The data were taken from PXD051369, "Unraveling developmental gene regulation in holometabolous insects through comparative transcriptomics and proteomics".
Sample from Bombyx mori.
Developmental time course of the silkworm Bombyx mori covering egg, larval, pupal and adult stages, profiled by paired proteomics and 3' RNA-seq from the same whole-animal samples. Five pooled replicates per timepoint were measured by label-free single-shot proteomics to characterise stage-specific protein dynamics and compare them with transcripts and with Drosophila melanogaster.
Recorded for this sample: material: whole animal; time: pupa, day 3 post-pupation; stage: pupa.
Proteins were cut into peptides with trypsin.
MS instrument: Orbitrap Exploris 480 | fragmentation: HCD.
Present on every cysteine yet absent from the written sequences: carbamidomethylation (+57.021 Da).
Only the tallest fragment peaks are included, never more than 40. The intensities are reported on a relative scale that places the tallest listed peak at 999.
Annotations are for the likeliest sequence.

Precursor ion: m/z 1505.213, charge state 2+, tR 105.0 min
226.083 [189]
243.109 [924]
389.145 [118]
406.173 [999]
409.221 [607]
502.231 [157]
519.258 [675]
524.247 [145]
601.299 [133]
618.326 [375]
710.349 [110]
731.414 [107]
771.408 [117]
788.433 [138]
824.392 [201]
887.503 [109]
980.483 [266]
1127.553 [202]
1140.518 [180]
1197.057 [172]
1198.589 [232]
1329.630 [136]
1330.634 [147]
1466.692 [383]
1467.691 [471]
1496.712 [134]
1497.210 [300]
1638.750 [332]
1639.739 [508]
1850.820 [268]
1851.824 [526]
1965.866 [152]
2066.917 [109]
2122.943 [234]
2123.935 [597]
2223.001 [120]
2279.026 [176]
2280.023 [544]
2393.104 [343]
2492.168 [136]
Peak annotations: 409.221 = y3 +SFR, 524.247 = y4 +D, 710.349 = y6 +SV, 824.392 = y7 +N, 980.483 = y9 +GV, 1127.553 = y10 +F, 1198.589 = y11 +A, 1329.630 = y12 +M, 1466.692 = y13 +H, 1638.750 = y15 +GD, 1850.820 = y17 +PN(deam), 2122.943 = y20 +GTN, 2279.026 = y22 +GV, 243.109 = b2 +NQ, 406.173 = b3 +Y, 519.258 = b4 +L, 618.326 = b5 +V, 731.414 = b6 +L, 788.433 = b7 +G, 887.503 = b8 +V, 226.083 = b2-NH3, 389.145 = b3-NH3, 502.231 = b4-NH3, 601.299 = b5-NH3, 771.408 = b7-NH3, 1496.712 = precursor-NH3^2, 1330.634 = y12 M+1, 1467.691 = y13 M+1, 1497.210 = precursor-NH3^2 M+1, 1639.739 = y15 M+1, 1851.824 = y17 M+1
Sequence: NQYLVLGVGTNPN(deam)GDHMAFGVNSVDSFR (0.95)
Share of listed intensity explained: 80% | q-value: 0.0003